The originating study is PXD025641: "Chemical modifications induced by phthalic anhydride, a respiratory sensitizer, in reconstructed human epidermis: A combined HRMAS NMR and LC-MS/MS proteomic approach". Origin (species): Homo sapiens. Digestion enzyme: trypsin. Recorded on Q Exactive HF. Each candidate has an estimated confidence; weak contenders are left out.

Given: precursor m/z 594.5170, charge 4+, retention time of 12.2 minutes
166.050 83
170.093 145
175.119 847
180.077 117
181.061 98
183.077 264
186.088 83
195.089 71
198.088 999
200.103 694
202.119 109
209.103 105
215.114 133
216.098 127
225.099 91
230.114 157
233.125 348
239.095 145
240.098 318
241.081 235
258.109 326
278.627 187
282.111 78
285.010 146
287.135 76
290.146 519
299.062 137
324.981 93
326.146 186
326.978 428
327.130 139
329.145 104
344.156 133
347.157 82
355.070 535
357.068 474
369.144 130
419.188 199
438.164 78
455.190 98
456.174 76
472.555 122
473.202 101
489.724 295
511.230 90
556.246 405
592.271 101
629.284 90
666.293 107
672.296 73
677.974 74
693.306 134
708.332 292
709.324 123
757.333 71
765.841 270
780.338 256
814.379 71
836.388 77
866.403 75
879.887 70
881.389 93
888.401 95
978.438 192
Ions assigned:
mz,ion
175.119,y1
186.088,y4+++
198.088,b3-H2O
200.103,int AQ
216.098,b3
225.099,int SH
230.114,int QE-CO
240.098,int QE-H2O
258.109,int QE
278.627,y4++
287.135,int SAQ
290.146,y2
326.146,b4-H2O
327.130,b4-NH3
329.145,int AQE
344.156,b4
347.157,y5++
419.188,y3
455.190,b5-H2O
456.174,b5-NH3
472.555,y12+++
473.202,b5
489.724,y8++
556.246,y4
592.271,y15+++
677.974,y17+++
693.306,y5
708.332,y12++
757.333,y13-NH3++
765.841,y13++
780.338,y6
881.389,y7
978.438,y8
Likeliest peptide: GSAQEQSR(cit)DGSRHPTSHHEDR
Posterior probability: 55%
Lower-ranked matches: GSAQEQSRDGSRHPTSHHEDR picked at isotope +1, probability 20%; GSAQEQ(deam)SRDGSRHPTSHHEDR, probability 10%; something else, probability 15%
From protein: Filaggrin (FLG, P20930); Position in protein: 3565-3585; Organism: Homo sapiens; Measured neutral mass: 2374.039 Da